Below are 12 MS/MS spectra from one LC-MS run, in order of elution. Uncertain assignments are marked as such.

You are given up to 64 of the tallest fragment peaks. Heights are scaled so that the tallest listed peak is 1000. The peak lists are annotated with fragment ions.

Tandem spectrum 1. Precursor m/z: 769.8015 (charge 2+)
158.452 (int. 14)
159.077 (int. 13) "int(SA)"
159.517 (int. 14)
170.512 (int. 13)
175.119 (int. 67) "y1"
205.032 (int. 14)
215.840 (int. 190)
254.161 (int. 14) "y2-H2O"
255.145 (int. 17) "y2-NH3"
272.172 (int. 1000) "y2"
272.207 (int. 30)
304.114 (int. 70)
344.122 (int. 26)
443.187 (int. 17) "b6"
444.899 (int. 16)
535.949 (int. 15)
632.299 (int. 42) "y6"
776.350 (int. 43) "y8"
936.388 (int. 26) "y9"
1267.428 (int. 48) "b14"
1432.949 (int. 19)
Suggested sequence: VGGGGDC(cam)C(cam)GSSSADPR
Match confidence: 0.90
Observed mass: 1537.588 Da

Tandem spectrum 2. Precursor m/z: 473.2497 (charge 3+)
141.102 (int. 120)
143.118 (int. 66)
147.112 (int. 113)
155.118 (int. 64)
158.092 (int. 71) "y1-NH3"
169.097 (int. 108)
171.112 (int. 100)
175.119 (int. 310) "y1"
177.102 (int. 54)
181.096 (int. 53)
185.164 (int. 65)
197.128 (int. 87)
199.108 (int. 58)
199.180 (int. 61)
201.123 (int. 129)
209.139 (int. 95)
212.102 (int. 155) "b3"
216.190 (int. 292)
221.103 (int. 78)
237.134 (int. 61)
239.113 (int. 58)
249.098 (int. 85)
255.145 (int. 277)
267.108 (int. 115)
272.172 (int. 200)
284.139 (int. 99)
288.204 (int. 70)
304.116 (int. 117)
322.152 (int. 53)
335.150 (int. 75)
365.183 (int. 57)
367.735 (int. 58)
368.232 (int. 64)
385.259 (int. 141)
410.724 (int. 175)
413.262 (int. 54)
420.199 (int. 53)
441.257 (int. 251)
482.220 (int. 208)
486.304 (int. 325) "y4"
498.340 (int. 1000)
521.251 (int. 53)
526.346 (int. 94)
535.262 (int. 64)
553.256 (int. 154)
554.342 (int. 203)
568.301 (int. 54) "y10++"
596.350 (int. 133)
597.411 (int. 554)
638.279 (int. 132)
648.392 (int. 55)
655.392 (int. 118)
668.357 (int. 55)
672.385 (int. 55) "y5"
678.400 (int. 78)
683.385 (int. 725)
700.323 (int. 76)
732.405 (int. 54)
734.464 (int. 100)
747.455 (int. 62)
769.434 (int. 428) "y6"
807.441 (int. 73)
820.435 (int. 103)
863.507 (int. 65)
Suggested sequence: GGPAAASHPWPLTR
Match confidence: 0.90
Observed mass: 1416.727 Da
Looks chimeric with: RVNAIEHVIIPR, 3+, precursor 472.95. Ions: y2 272.172, b4 441.257, y4 498.340, b5 554.342, y5 597.411, b6 683.385, y6 734.464, y7 863.507

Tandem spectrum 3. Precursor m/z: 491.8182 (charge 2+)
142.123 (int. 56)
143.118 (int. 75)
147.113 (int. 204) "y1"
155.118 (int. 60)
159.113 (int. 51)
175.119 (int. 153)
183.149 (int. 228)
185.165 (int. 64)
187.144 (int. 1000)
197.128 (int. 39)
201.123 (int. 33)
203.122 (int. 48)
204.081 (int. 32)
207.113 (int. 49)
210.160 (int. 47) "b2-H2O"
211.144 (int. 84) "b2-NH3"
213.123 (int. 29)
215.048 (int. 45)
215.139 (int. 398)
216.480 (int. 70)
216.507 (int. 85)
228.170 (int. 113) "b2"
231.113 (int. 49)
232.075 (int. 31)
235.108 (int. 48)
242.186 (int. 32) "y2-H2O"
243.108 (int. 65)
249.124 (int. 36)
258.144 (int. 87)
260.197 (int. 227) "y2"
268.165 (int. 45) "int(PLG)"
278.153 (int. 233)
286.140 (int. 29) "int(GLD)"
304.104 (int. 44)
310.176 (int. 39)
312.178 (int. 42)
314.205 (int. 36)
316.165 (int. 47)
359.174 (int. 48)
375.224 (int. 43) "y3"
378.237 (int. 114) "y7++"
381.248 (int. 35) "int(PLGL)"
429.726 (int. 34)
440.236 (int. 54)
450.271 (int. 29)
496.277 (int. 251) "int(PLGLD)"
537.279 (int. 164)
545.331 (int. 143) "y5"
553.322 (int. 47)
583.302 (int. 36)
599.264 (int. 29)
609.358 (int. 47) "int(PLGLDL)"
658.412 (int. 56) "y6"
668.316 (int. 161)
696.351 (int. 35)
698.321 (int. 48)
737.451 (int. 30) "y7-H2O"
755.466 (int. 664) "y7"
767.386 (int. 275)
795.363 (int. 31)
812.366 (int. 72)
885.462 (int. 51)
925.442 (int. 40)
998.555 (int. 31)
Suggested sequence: KVPLGLDLK
Match confidence: 0.99
Observed mass: 981.622 Da

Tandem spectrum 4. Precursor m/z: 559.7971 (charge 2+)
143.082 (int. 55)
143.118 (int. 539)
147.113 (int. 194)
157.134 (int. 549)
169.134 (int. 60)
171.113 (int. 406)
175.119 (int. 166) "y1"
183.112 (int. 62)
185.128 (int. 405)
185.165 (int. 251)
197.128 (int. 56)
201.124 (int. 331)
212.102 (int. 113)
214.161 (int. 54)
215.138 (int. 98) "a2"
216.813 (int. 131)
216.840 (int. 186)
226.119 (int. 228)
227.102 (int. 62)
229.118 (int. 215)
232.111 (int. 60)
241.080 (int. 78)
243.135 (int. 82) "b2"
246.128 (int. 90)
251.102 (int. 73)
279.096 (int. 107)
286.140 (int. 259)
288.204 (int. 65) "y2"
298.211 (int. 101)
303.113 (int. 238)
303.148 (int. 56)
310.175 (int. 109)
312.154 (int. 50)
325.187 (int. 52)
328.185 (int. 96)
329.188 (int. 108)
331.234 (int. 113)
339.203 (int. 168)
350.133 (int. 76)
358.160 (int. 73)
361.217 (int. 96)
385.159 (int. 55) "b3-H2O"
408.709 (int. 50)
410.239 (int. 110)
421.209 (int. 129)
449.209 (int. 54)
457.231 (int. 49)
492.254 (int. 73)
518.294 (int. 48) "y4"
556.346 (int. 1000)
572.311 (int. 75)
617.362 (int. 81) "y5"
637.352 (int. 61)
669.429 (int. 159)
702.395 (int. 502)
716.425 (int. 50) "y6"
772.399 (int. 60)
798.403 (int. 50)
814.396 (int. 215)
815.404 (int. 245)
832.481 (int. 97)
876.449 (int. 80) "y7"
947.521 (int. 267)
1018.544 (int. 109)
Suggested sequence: ELC(cam)VVTELR
Match confidence: 0.90
Observed mass: 1117.580 Da

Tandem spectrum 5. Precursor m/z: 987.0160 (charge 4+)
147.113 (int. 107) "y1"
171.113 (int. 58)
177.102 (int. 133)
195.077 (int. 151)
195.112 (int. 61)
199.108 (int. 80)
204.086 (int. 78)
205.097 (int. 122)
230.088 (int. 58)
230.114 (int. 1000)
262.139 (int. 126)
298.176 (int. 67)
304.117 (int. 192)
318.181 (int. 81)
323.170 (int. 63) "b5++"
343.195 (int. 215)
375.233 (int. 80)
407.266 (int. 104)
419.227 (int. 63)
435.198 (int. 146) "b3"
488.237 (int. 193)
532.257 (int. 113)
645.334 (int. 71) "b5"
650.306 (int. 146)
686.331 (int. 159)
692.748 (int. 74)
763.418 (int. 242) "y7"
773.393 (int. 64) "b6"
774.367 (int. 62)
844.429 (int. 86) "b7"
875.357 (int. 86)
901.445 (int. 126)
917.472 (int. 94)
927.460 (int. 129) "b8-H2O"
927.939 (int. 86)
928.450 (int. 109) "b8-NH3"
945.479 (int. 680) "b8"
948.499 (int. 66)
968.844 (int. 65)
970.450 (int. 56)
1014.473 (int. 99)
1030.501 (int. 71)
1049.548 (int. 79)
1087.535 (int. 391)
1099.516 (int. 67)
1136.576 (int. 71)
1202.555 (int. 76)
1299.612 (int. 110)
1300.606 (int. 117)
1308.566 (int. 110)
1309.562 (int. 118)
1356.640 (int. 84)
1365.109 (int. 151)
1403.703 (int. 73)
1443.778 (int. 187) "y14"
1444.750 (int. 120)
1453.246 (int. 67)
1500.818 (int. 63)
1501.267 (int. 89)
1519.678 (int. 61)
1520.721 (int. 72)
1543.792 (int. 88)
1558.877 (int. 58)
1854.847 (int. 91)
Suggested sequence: RYDPLQATPPPPPLPVQYSQGAQPSPNTALGLHAHTK
Match confidence: 0.90
Observed mass: 3944.035 Da
Looks chimeric with: TQLGDC(cam)SGIGDPTHYGYSTGQPC(cam)VFIK, 3+, precursor 986.78. Ions: b2 230.114, b3 343.195, y3 407.266, y8 948.499, y9 1049.548, y10 1136.576

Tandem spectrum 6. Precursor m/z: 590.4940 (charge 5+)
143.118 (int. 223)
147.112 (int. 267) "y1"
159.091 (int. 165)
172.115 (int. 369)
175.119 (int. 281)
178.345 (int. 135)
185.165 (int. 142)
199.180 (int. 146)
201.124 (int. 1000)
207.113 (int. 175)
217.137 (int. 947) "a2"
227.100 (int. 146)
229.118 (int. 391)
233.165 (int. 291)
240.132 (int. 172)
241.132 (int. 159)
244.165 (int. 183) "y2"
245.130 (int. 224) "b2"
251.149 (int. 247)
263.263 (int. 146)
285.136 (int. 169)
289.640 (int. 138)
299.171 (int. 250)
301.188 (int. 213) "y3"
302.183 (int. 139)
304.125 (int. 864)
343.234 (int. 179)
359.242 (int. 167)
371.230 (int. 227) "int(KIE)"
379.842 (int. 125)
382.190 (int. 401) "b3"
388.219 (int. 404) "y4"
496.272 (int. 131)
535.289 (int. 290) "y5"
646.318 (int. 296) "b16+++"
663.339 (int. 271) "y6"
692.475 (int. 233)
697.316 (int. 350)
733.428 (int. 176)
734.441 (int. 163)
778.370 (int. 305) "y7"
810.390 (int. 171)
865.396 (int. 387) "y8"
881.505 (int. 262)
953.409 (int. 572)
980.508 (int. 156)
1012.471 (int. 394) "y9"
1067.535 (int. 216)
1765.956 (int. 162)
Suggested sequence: MLHFLTHYADKIESIHFSDQFSGPK
Match confidence: 0.90
Observed mass: 2947.434 Da

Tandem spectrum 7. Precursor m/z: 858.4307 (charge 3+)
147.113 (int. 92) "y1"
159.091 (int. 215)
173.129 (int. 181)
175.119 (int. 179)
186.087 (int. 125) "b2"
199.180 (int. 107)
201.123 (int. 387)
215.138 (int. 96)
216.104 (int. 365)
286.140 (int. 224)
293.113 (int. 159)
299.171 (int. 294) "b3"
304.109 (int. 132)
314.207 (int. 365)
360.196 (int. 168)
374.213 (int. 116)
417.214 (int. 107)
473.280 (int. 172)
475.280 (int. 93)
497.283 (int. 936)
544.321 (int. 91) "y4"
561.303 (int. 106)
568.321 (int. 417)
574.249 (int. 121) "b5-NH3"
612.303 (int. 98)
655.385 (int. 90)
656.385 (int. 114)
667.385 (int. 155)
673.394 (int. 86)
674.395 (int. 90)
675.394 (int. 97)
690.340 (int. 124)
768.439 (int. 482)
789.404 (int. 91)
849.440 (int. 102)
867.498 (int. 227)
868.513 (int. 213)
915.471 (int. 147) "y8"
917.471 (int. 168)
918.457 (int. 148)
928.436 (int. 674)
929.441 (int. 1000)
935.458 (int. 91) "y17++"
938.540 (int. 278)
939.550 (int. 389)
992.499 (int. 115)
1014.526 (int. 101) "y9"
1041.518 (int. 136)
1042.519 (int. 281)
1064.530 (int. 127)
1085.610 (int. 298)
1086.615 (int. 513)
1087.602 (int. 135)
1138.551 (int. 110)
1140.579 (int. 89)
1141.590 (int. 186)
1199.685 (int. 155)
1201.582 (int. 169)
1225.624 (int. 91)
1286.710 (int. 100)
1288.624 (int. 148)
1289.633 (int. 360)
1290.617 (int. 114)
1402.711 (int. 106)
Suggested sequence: QGLYELSAGNFELHVAQGDHFIK
Match confidence: 0.90
Observed mass: 2572.270 Da
Looks chimeric with: SSGPTSLFAVTVAPPGAR, 2+, precursor 857.96. Ions: y1 175.119, y5 497.283, y6 568.321, y7 667.385, y8 768.439, y9 867.498, y10 938.540, y11 1085.610

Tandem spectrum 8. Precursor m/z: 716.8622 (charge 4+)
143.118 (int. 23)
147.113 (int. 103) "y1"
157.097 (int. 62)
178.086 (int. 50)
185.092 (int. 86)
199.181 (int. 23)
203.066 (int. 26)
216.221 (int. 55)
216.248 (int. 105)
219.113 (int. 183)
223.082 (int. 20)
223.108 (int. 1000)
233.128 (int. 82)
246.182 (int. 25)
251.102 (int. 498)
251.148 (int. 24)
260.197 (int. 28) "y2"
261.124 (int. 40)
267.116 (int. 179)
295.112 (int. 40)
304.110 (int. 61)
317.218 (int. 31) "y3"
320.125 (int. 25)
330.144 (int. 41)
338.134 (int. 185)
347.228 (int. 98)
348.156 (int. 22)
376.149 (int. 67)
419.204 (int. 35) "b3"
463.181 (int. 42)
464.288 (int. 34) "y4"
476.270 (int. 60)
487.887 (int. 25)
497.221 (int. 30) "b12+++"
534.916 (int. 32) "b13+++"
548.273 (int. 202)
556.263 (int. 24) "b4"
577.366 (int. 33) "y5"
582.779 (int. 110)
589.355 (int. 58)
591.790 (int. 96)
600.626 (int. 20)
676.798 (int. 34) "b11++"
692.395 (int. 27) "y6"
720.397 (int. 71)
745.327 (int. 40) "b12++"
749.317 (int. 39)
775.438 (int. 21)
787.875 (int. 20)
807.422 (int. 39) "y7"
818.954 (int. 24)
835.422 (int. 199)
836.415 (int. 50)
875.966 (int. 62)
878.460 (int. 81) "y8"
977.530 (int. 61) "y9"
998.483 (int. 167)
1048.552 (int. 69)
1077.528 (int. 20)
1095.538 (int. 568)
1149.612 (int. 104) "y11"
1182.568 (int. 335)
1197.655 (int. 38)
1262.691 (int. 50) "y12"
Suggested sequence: RFDHMQQHSGQHLITAVADDLFGLK
Match confidence: 0.90
Observed mass: 2863.420 Da
Looks chimeric with: SYSPYDMLESIK, 2+, precursor 716.84. Ions: b2 251.102, b3 338.134, y3 347.228, y4 476.270, y5 589.355, y6 720.397, y7 835.422, y8 998.483, y9 1095.538, y10 1182.568

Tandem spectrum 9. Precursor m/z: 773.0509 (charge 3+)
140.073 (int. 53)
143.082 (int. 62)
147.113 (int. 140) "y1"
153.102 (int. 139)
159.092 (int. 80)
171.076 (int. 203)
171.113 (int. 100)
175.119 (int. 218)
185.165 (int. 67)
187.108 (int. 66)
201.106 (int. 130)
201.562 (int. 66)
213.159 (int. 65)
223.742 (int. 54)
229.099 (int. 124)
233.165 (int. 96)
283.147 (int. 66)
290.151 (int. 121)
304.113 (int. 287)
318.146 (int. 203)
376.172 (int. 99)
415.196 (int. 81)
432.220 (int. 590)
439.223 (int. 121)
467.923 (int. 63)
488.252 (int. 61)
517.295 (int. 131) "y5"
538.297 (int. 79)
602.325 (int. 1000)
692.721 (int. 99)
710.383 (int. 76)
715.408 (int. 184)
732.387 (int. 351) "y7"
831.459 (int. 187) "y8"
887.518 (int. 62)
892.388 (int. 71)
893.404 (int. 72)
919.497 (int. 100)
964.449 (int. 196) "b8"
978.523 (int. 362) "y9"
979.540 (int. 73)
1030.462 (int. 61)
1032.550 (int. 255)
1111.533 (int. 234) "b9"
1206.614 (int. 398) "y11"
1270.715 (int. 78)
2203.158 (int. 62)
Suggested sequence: KLGVENC(cam)YFPMFVSQGALEK
Match confidence: 0.90
Observed mass: 2316.131 Da

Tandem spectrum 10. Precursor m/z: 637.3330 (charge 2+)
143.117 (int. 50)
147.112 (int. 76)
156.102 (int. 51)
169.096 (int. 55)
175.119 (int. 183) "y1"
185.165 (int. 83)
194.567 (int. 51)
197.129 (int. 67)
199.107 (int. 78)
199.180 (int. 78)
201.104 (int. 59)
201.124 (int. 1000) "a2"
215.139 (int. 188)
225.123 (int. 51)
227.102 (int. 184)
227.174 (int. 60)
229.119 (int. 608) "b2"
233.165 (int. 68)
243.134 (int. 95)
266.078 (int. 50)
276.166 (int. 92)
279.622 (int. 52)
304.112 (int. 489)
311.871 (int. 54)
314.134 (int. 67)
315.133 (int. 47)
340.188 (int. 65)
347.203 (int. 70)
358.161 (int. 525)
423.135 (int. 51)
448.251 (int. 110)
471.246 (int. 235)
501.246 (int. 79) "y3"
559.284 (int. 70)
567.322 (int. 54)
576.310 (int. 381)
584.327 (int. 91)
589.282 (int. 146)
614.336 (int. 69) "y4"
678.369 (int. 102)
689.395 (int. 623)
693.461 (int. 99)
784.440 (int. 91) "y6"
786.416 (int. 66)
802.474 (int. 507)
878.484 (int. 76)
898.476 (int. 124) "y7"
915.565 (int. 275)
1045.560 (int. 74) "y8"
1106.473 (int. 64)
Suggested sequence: DLFNGIIYYR
Match confidence: 0.99
Observed mass: 1272.651 Da
Looks chimeric with: DLELLIQTATR, 2+, precursor 636.86. Ions: y2 276.166, y3 347.203, b3 358.161, y4 448.251, b4 471.246, y5 576.310, b5 584.327, y6 689.395, y8 915.565

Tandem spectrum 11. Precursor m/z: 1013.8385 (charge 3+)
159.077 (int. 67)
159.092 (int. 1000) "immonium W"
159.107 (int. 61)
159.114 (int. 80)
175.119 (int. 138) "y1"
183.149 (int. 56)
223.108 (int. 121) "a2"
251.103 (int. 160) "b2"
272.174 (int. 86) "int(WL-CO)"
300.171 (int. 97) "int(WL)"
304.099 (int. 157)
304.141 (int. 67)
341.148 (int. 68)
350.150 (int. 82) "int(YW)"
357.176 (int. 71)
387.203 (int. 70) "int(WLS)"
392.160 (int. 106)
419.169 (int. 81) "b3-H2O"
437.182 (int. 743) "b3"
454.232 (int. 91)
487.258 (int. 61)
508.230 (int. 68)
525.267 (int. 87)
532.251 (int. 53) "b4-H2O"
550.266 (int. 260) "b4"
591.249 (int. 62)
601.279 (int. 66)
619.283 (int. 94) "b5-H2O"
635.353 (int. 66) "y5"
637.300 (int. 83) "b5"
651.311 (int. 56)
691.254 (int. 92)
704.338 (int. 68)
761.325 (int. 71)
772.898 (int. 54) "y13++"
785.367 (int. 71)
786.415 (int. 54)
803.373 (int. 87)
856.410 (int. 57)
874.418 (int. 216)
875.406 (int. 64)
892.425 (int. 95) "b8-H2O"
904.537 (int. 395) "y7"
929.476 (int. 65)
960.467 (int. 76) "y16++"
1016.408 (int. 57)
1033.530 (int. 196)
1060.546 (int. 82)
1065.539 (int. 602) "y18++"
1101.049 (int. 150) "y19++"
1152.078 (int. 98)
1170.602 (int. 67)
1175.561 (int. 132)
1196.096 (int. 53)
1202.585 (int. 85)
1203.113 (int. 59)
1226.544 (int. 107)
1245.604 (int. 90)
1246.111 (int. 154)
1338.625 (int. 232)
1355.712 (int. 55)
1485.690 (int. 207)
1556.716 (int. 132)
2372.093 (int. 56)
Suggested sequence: SYWLSTTAPLPM(ox)MPVAEEDIRPYISR
Match confidence: 0.45
Alternatives: SYWLSTTAPLPMM(ox)PVAEEDIRPYISR (0.40)
Same sequence; the site is what is uncertain.
Observed mass: 3038.494 Da

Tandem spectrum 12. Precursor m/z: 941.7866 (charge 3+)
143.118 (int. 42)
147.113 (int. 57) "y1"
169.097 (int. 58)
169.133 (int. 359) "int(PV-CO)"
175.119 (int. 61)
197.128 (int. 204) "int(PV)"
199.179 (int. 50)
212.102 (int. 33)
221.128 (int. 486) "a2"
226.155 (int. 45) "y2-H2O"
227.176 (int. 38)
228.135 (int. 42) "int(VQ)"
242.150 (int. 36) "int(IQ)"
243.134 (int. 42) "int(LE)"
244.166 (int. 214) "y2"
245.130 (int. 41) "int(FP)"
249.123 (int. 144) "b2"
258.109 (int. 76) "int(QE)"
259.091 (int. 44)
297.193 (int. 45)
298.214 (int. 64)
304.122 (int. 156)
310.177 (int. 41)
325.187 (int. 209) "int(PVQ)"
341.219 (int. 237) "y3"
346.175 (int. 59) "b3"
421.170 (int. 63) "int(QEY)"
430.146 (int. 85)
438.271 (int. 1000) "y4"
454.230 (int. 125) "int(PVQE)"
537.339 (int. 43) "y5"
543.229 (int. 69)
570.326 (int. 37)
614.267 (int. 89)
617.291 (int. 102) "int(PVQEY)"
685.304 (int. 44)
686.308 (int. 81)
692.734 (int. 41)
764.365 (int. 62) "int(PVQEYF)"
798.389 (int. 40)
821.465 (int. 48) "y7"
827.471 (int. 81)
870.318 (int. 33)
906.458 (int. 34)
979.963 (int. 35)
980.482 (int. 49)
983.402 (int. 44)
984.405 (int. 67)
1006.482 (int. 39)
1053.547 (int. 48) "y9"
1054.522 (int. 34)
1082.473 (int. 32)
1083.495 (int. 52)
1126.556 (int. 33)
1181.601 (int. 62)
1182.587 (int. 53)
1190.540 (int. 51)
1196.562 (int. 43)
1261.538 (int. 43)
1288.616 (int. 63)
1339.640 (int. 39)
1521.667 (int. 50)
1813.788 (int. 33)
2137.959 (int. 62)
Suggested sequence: TFPVQEYFLEDC(cam)IQMTHFVPPPK
Match confidence: 0.99
Observed mass: 2822.338 Da

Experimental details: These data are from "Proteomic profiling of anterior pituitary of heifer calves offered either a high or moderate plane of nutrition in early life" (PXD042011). The specimen is from Bos taurus. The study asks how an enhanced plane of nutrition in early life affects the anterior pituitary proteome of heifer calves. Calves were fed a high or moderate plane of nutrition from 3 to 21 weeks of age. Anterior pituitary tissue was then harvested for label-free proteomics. Frozen pituitary tissue was bead-homogenised and the protein extracted, then digested with the PreOmics iST kit. Label-free LC-MS/MS used an M-Class UPLC coupled to a Q Exactive HF-X in random order. Proteins were quantified with MaxQuant. Conditions of this sample: material: anterior pituitary; time: 21 weeks of age. Proteolytic enzyme: trypsin. Acquired with HCD fragmentation.